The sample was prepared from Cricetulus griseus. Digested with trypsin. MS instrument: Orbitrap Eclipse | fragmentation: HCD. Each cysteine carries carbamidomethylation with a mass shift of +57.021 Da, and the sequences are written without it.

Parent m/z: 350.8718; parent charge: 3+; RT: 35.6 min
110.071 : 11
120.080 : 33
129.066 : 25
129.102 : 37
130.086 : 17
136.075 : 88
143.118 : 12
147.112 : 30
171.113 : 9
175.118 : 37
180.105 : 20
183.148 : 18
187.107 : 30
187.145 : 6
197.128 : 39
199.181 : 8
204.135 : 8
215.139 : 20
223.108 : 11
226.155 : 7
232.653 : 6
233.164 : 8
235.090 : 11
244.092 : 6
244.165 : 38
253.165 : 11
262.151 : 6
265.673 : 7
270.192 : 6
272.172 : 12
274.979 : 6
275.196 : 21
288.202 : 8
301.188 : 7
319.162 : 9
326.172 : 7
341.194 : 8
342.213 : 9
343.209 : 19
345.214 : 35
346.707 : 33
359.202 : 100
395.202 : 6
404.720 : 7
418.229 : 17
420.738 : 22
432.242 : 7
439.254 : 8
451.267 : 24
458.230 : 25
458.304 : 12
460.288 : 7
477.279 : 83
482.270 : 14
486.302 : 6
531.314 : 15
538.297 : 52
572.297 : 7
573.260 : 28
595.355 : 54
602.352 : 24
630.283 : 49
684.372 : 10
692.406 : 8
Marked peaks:
* 175.118 = y1
* 180.105 = y3(2+)
* 183.148 = a2
* 232.653 = b4(2+)
* 262.151 = y2
* 326.172 = PLD internal
* 341.194 = y3-H2O
* 346.707 = b6(2+)
* 359.202 = y3
* 420.738 = y7(2+)
* 477.279 = y8(2+)
* 482.270 = RPLD internal
* 684.372 = y6
* 692.406 = b6
Match: PLRPLDPSR
Est. probability: 99%
PTMs: none; Molecular formula: C46H79N15O13; Calculated monoisotopic mass: 1049.5982 Da; Precursor error: -4.4 ppm; Bonds covered: 7 of 8; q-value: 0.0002; Measured neutral mass: 1049.594 Da; Specificity: one end was not made by the enzyme